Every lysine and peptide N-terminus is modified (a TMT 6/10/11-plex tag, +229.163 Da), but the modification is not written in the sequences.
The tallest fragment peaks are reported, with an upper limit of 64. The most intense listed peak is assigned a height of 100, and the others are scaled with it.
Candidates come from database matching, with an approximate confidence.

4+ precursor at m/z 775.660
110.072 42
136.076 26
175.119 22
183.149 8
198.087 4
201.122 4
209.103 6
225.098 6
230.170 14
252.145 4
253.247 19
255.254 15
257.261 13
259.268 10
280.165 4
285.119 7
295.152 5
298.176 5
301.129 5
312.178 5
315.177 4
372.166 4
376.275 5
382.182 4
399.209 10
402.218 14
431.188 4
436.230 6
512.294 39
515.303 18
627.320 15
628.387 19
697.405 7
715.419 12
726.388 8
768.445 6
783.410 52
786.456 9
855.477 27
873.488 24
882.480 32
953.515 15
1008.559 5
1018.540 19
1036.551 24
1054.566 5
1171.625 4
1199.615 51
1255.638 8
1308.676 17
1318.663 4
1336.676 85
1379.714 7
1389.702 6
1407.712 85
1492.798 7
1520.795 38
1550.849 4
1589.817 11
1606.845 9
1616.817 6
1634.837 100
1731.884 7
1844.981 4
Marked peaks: 175.119 = y1 +R, 312.178 = y2 +H, 399.209 = y3 +S, 512.294 = y4 +I, 627.320 = y5 +D, 726.388 = y6 +V, 783.410 = y7 +G, 882.480 = y8 +V, 953.515 = y9 +A, 1054.566 = y10 +T, 1255.638 = y12 +SN, 402.218 = b2 +GD, 515.303 = b3 +L, 628.387 = b4 +L, 715.419 = b5 +S, 786.456 = b6 +A, 873.488 = b7 +S, 1036.551 = b8 +Y, 1199.615 = b9 +Y, 1336.676 = b10 +H, 1407.712 = b11 +A, 1520.795 = b12 +I, 1634.837 = b13 +N, 1731.884 = b14 +P, 1844.981 = b15 +L, 295.152 = y2-NH3, 382.182 = y3-NH3, 697.405 = b5-H2O, 768.445 = b6-H2O, 855.477 = b7-H2O, 1018.540 = b8-H2O, 1318.663 = b10-H2O, 1389.702 = b11-H2O, 1616.817 = b13-H2O, 1008.559 = a8, 1171.625 = a9, 1308.676 = a10, 1379.714 = a11, 1492.798 = a12, 1606.845 = a13, 201.122 = int(LS), 209.103 = int(HA), 225.098 = int(SH), 280.165 = int(PLS-H2O), 298.176 = int(PLS), 301.129 = int(YH), 372.166 = int(YHA), 436.230 = int(HAIN), 110.072 = imm H, 136.076 = imm Y, 230.170 = whole tag
Best match: GDLLSASYYHAINPLSNTAVGVDISHR (prob. 99%)
Matched intensity: 90%
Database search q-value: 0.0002
Observed mass: 3098.611 Da

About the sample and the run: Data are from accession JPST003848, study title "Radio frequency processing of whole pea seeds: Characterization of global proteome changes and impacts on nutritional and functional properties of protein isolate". The sample analysed here came from Lathyrus oleraceus subsp. oleraceus. Cleaved with trypsin. Instrument | Q Exactive.